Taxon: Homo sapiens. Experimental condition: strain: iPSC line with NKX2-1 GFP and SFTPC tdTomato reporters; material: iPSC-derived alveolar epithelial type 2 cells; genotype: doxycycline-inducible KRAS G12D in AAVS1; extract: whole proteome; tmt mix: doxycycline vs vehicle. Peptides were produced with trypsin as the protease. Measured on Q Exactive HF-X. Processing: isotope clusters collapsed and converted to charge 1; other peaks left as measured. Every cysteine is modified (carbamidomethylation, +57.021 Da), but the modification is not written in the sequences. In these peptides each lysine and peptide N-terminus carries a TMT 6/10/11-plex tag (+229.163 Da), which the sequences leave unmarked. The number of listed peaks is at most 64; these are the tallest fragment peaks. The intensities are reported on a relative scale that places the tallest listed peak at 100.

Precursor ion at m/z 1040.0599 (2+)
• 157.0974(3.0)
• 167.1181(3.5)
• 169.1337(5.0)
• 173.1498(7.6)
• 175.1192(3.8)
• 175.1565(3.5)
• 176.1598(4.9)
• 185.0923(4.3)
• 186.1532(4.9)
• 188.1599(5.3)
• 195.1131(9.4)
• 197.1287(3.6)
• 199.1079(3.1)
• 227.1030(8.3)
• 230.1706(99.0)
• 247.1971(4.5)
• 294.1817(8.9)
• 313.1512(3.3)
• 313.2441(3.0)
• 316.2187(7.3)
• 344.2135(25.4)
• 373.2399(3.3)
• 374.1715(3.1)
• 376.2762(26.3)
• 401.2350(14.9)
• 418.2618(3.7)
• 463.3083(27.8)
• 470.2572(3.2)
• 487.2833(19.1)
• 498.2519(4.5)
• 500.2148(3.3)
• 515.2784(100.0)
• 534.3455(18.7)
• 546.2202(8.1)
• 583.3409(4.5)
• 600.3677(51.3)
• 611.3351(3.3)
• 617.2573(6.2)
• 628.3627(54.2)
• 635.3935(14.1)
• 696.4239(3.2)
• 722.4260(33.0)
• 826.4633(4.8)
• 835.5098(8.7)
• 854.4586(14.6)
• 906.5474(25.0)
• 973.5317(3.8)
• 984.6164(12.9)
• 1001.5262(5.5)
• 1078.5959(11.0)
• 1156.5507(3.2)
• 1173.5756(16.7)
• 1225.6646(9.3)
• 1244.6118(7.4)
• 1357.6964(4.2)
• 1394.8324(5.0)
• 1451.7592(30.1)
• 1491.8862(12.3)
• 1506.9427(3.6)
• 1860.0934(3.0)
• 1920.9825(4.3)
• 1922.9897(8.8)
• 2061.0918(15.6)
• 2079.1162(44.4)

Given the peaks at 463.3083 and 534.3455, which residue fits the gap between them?
The interval measures 71.0372 and matches alanine (A), residue mass 71.0371.

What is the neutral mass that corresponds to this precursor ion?
Taking the proton mass 1.00728 off the m/z and then multiplying by 2 gives 2078.105 Da.

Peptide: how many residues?
The peptide is 16 residues long.

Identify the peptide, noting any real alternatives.
NGNLPEFGDAISTASK (high)

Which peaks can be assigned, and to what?
376.2762 = y1, 463.3083 = y2, 534.3455 = y3, 635.3935 = y4, 722.4260 = y5, 835.5098 = y6, 906.5474 = y7, 1078.5959 = y9, 1225.6646 = y10, 1451.7592 = y12, 344.2135 = b1, 401.2350 = b2, 515.2784 = b3, 628.3627 = b4, 854.4586 = b6, 1001.5262 = b7, 1173.5756 = b9, 1244.6118 = b10, 1357.6964 = b11, 498.2519 = b3-NH3, 611.3351 = b4-NH3, 1156.5507 = b9-NH3, 316.2187 = a1, 373.2399 = a2, 487.2833 = a3, 600.3677 = a4, 826.4633 = a6, 973.5317 = a7, 2079.1162 = p, 199.1079 = internal PE-CO, 227.1030 = internal PE, 374.1715 = internal PEF, 546.2202 = internal PEFGD, 617.2573 = internal PEFGDA, 230.1706 = cleaved tag